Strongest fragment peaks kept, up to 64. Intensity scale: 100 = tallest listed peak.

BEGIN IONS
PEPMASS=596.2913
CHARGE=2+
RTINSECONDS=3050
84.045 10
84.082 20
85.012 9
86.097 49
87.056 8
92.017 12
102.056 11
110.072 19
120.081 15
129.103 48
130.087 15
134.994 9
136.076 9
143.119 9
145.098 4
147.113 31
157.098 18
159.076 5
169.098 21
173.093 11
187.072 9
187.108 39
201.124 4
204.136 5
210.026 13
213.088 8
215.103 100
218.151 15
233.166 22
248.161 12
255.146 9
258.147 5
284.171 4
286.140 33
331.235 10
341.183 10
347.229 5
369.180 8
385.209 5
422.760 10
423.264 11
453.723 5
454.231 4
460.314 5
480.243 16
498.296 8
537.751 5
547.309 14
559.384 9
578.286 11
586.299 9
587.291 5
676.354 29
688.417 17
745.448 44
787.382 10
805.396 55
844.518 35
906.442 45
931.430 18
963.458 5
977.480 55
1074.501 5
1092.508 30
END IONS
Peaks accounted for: {"147.113": "y1", "218.151": "y2", "331.235": "y3", "547.309": "y5", "676.354": "y6", "805.396": "y7", "906.442": "y8", "453.723": "y8++", "977.480": "y9", "1092.508": "y10", "215.103": "b2", "286.140": "b3", "129.103": "y1-H2O", "130.087": "y1-NH3", "201.124": "y2-NH3", "787.382": "y7-H2O", "480.243": "y9-H2O++", "1074.501": "y10-H2O", "537.751": "y10-H2O++", "369.180": "b4-H2O", "187.108": "a2", "258.147": "a3", "587.291": "precursor-H2O++", "145.098": "int AT-CO", "159.076": "int DA-CO", "173.093": "int AT", "187.072": "int DA", "84.045": "Imm-E-H2O", "84.082": "Imm-K-NH3", "86.097": "Imm-L/I", "102.056": "Imm-E"}
Sequence: VDATEQ(deam)TDLAK
Match probability: 0.99
Competing matches: n/a
Elemental formula: C49H82N12O22
Precursor mass error: +1.2 ppm
Intensity explained: 63%
Backbone bonds with an ion: 9 of 10
Taxon: Mus musculus
Precursor neutral mass: 1190.568 Da

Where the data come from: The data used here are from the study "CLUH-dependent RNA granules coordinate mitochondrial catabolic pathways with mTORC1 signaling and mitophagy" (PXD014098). The sample was prepared from Mus musculus. Proteins extracted in 4% SDS, acetone precipitated, reduced/alkylated, LysC/trypsin digested, SDB-RPS StageTip desalted; Easy nLC 1000 with 50 cm C18 column, 240 min gradient, Q Exactive Plus DDA top10 HCD; MaxQuant LFQ. The digestion used trypsin. The fragmentation method was HCD.